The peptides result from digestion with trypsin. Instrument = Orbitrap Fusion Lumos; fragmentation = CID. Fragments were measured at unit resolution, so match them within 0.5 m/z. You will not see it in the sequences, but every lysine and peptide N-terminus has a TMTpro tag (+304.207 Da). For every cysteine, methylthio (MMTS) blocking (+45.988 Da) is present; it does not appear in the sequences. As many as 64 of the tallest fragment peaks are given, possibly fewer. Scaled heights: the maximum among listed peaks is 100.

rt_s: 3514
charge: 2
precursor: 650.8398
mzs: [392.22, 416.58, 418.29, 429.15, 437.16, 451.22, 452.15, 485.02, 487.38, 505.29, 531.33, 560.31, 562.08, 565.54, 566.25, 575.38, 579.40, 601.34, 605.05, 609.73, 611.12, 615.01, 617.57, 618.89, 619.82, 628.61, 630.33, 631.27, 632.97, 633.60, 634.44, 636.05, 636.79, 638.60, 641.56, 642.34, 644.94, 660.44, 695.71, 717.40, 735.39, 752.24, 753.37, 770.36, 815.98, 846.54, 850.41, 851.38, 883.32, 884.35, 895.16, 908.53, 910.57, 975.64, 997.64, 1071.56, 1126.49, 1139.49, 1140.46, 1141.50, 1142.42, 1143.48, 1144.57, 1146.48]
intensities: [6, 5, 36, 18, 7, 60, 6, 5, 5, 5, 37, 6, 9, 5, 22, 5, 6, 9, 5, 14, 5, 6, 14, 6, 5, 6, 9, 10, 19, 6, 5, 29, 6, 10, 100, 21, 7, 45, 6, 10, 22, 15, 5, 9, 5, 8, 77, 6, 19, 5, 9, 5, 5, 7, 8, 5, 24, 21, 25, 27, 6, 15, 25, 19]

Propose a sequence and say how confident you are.
1. SLTEDFER | 0.98

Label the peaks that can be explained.
392.22: b1; 451.22: y3; 452.15: y3 isotope; 487.38: b2-H2O; 505.29: b2; 566.25: y4; 641.56: parent-H2O^2+; 717.40: b4-H2O; 735.39: b4; 850.41: b5; 851.38: b5 isotope; 997.64: b6; 1126.49: b7

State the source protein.
Serine-rich coiled-coil domain-containing protein 1 (CCSER1, Q9C0I3), residues 130 to 137.

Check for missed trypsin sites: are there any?
Missed cleavages: none.